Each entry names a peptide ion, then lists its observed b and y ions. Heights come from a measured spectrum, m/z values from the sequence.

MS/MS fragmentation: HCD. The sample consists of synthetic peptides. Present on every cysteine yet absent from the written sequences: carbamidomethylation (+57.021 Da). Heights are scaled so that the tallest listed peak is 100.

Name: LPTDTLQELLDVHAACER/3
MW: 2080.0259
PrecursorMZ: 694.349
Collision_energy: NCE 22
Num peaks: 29
175.12 3 y1
211.14 17 b2
312.19 3 b3
372.17 22 y6 2+
421.70 60 y7 2+
427.22 8 b4
479.21 11 y8 2+
528.27 3 b5
535.23 14 y4
535.76 9 y9 2+
592.30 11 y10 2+
606.27 21 y5
641.35 4 b6
720.85 27 y12 2+
738.39 21 b13 2+
743.33 20 y6
773.91 15 b14 2+
777.39 21 y13 2+
809.43 3 b15 2+
827.91 19 y14 2+
885.43 30 y15 2+
898.45 9 b8
935.95 100 y16 2+
953.96 4 b17 2+
957.42 9 y8
984.48 26 y17 2+
1011.54 9 b9
1070.50 3 y9
1239.65 23 b11

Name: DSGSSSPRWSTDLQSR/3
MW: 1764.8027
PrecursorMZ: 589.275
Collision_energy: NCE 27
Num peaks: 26
175.12 1 y1
203.07 14 b2
252.15 1 y4 2+
260.09 2 b3
262.15 1 y2
347.12 4 b4
360.19 1 y6 2+
390.21 2 y3
434.15 1 b5
503.29 6 y4
521.18 1 b6
524.23 1 b10 2+
574.79 1 y9 2+
618.32 3 y5
623.32 25 y10 2+
666.84 25 y11 2+
710.35 50 y12 2+
719.37 3 y6
753.87 30 y13 2+
782.38 100 y14 2+
806.40 2 y7
825.90 3 y15 2+
992.48 1 y8
1047.45 1 b10
1148.50 1 b11
1263.52 1 b12

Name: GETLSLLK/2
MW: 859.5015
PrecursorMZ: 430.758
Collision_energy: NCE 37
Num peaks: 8
147.11 93 y1
187.07 84 b2
260.20 97 y2
288.12 11 b3
373.28 28 y3
460.31 100 y4
573.40 34 y5
674.44 48 y6

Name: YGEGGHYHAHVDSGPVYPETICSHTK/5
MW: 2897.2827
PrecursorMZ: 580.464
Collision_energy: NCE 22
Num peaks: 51
147.11 2 y1
221.09 8 b2
248.16 3 y2
301.12 1 b6 2+
301.12 1 b8 3+
316.64 1 y5 2+
350.13 2 b3
358.17 20 y9 3+
370.49 1 b10 3+
373.19 4 y6 2+
382.65 1 b7 2+
385.22 1 y3
403.51 2 b11 3+
412.53 7 y10 3+
423.71 8 y7 2+
441.85 6 b12 3+
470.87 2 b13 3+
472.25 3 y4
477.90 5 y12 3+
488.23 2 y8 2+
489.87 8 b14 3+
496.91 1 y13 3+
522.22 12 b15 3+
536.76 100 y9 2+
555.23 11 b10 2+
555.25 11 b16 3+
564.26 1 y15 3+
597.29 1 y16 3+
601.24 1 b6
604.77 1 b11 2+
609.60 6 b17 3+
618.29 18 y10 2+
632.28 13 y5
641.95 1 b18 3+
662.28 1 b12 2+
667.82 3 y11 2+
705.79 1 b13 2+
712.34 1 y19 3+
716.35 4 y12 2+
718.65 1 b20 3+
734.31 33 b14 2+
744.86 1 y13 2+
745.37 6 y6
782.83 2 b15 2+
788.38 3 y14 2+
832.37 49 b16 2+
845.89 2 y15 2+
846.41 11 y7
913.90 12 b17 2+
975.46 4 y8
1072.51 7 y9

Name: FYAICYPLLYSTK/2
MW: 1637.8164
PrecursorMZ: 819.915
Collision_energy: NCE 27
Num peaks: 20
147.11 1 y1
248.16 1 y2
311.14 55 b2
335.19 10 y3
382.18 80 b3
495.26 8 b4
498.26 12 y4
572.79 7 y9 2+
611.34 8 y5
629.33 4 y10 2+
655.29 4 b5
664.85 1 y11 2+
746.38 2 y12 2+
818.35 3 b6
821.48 58 y7
984.54 42 y8
1028.49 1 b8
1144.57 100 y9
1257.65 34 y10
1328.69 42 y11

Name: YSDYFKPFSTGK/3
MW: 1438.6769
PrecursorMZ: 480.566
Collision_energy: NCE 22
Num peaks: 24
147.11 2 y1
196.61 1 y4 2+
204.13 2 y2
251.10 36 b2
305.18 1 y3
318.67 18 y6 2+
366.13 9 b3
382.72 5 y7 2+
392.21 3 y4
402.68 1 b6 2+
451.21 1 b7 2+
456.25 13 y8 2+
524.74 1 b8 2+
529.19 2 b4
537.78 22 y9 2+
539.28 2 y5
595.30 86 y10 2+
636.34 17 y6
638.81 100 y11 2+
676.26 2 b5
764.43 2 y7
804.36 1 b6
911.50 2 y8
1074.56 1 y9

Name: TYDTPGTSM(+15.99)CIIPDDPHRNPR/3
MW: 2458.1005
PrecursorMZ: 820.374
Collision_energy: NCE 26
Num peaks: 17
265.12 19 b2
380.15 17 b3
388.72 12 y6 2+
446.23 4 y7 2+
481.19 21 b4
552.27 14 y9 2+
608.81 3 y10 2+
665.35 1 y11 2+
745.37 2 y12 2+
776.43 9 y6
818.89 2 y13 2+
862.40 7 y14 2+
912.93 2 y15 2+
941.44 10 y16 2+
989.96 100 y17 2+
1040.49 15 y18 2+
1098.00 44 y19 2+

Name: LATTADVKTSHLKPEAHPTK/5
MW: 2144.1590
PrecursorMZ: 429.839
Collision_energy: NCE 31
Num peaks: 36
147.11 34 y1
173.11 6 y3 2+
185.13 36 b2
241.64 4 y4 2+
248.16 17 y2
277.16 9 y5 2+
286.18 3 b3
345.21 90 y3
386.55 11 y10 3+
390.21 42 y7 2+
415.56 6 y11 3+
449.25 13 y12 3+
454.25 21 y8 2+
458.26 6 b5
482.27 17 y4
491.94 14 y13 3+
510.80 4 y9 2+
524.97 30 y14 3+
553.31 26 y5
563.30 36 b11 2+
563.31 36 y15 3+
579.32 9 y10 2+
586.99 58 y16 3+
620.67 41 y17 3+
622.84 9 y11 2+
654.35 18 y18 3+
672.36 6 b7
673.36 34 y12 2+
682.35 7 y6
737.41 30 y13 2+
779.40 100 y7
786.95 14 y14 2+
844.46 14 y15 2+
879.98 5 y16 2+
907.50 13 y8
1020.58 4 y9

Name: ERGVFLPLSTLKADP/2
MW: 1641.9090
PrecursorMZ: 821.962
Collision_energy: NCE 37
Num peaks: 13
116.07 25 y1
231.10 11 y2
286.15 15 b2
400.23 47 b7 2+
430.23 14 y4
589.31 21 b5
702.39 100 b6
706.92 32 b13 2+
764.43 19 b14 2+
912.53 24 b8
999.56 19 b9
1100.61 35 b10
1213.69 29 b11

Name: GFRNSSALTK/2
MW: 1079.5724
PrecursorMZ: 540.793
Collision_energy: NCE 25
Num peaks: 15
147.11 51 y1
205.10 3 b2
248.16 70 y2
360.67 3 b7 2+
361.20 5 b3
361.24 11 y3
417.22 6 b8 2+
432.28 2 y4
467.74 18 b9 2+
562.27 2 b5
606.35 3 y6
649.31 6 b6
720.34 33 b7
833.43 100 b8
934.47 64 b9